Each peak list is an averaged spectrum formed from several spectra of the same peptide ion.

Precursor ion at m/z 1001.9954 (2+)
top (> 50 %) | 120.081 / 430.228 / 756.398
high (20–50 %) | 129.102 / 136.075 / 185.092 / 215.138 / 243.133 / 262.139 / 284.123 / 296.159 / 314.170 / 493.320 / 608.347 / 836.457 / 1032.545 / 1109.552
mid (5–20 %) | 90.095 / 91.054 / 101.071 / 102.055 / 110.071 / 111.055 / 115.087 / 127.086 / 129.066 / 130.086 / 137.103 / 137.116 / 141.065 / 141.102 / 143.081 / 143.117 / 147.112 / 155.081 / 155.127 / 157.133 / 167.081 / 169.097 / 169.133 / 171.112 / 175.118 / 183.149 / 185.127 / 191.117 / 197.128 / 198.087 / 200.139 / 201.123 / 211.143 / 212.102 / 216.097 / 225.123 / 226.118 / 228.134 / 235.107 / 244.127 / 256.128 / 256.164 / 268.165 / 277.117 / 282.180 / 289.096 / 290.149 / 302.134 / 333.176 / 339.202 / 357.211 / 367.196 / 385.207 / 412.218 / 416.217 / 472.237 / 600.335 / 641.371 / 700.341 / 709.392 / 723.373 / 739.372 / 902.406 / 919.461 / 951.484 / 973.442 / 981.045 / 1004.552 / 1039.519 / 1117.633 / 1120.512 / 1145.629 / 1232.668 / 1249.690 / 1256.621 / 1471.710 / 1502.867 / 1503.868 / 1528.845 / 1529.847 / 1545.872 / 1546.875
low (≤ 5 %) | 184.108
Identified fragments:
155.127  y1
493.320  y4
608.347  y5
723.373  y6
836.457  y7
951.484  y8
1109.552  y10
1256.621  y11
1471.710  y13
243.133  b2
314.170  b3
385.207  b4
137.116  y1-H2O
225.123  b2-H2O
296.159  b3-H2O
367.196  b4-H2O
102.055  a1
215.138  a2
357.211  a4
256.164  int(LAA)
290.149  int(AAF)
339.202  int(ATR[Label:13C(6)15N(4)])
101.071  imm(Q)
120.081  imm(F)
Top candidate: ELAAFSQFASDLDDATR[Label:13C(6)15N(4)]K[Label:13C(6)15N(2)] (prob. 99%)
Mods: a heavy SILAC label on R17 and a heavy SILAC label on K18; Monoisotopic mass: 2001.9763 Da; Matched intensity: 33%; Bond coverage: 12 of 17; Protein match: ATP synthase subunit alpha (atpA, P0ABB0); Protein positions: 402-419; Stretches of unproven order: E1-L2, S6-Q7, A9-S10, A15-R17

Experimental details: Organism: Escherichia coli. Peptides were fragmented with HCD.